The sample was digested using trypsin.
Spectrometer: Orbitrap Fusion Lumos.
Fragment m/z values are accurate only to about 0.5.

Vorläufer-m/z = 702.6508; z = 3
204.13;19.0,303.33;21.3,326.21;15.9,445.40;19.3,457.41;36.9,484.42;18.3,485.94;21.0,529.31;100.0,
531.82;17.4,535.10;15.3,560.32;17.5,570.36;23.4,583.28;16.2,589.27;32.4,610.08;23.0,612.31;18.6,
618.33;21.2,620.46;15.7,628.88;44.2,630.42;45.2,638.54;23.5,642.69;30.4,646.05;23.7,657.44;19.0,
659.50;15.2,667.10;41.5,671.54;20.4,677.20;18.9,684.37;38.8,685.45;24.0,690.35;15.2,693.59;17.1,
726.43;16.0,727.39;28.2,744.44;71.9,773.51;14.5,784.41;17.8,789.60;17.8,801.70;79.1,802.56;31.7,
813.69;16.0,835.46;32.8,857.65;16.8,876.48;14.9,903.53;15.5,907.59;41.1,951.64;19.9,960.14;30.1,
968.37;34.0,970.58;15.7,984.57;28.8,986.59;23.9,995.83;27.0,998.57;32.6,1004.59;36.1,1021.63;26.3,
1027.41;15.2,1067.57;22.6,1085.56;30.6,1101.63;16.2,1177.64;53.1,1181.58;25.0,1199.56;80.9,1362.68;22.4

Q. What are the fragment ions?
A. y2+ +GK (204.13), y3+ +V (303.33), y5+ +PE (529.31), y6+ +T (630.42), y7+ +N (744.44), y8+ +Y (907.59), y9+ +N (1021.63), y14++ (813.69), y16++ +YF (968.37), y16+++ (646.05), b5+ (618.33), b7+ +GC[+57.0215] (835.46), b8+ +Y (998.57), b9+ +S (1085.56), b10+ +N (1199.56), b11+ +Y (1362.68), b13++ +NT (789.60), y7-H2O+ (726.43), b6-H2O+ (657.44), b9-H2O+ (1067.57), b10-H2O+ (1181.58)

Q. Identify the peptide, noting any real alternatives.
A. VAYFHGC[+57.0215]YSNYNTPEVGK (99%)